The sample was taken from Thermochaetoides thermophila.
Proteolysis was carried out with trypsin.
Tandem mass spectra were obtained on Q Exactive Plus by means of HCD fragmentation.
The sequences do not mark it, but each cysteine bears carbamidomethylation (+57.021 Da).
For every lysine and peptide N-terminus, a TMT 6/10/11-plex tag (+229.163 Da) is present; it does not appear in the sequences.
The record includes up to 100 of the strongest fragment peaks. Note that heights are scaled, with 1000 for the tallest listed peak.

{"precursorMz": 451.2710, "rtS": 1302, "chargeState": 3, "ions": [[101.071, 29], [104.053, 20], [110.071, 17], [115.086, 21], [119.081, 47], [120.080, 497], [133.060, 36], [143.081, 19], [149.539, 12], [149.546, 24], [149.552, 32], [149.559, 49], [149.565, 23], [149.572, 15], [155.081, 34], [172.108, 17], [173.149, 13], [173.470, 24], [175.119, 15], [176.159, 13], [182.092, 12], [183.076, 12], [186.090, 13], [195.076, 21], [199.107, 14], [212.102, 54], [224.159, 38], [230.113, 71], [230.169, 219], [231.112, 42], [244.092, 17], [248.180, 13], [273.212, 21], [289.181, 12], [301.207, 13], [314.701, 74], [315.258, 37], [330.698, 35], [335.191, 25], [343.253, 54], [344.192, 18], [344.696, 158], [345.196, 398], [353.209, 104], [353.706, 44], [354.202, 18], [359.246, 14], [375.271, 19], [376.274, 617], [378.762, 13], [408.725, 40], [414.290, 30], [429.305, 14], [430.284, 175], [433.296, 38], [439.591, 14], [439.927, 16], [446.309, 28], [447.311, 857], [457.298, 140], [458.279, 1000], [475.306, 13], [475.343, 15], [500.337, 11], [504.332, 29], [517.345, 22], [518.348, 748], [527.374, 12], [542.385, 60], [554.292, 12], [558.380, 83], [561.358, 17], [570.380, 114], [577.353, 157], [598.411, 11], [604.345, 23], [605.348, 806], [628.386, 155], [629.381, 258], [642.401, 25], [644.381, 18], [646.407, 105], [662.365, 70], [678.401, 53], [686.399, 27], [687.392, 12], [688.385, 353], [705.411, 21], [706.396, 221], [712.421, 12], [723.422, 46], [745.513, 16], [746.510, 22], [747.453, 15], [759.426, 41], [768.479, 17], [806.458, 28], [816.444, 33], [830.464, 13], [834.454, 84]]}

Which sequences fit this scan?
- DLFTQAAK | near certain

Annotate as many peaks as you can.
376.274 = y1, 447.311 = y2, 224.159 = y2 2+, 518.348 = y3, 646.407 = y4, 747.453 = y5, 345.196 = b1, 458.279 = b2, 605.348 = b3, 706.396 = b4, 834.454 = b5, 359.246 = y1-NH3, 500.337 = y3-H2O, 629.381 = y4-NH3, 688.385 = b4-H2O, 816.444 = b5-H2O, 430.284 = a2, 577.353 = a3, 678.401 = a4, 806.458 = a5, 115.086 = internal AA-CO, 143.081 = internal AA, 212.102 = internal TQ-H2O, 230.113 = internal TQ, 101.071 = immonium Q, 120.080 = immonium F, 230.169 = tag ion

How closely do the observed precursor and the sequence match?
The expected m/z is 451.2710, making the error -0.1 ppm.

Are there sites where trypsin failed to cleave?
None present.

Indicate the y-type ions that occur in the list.
y1, y2, y3, y4 and y5.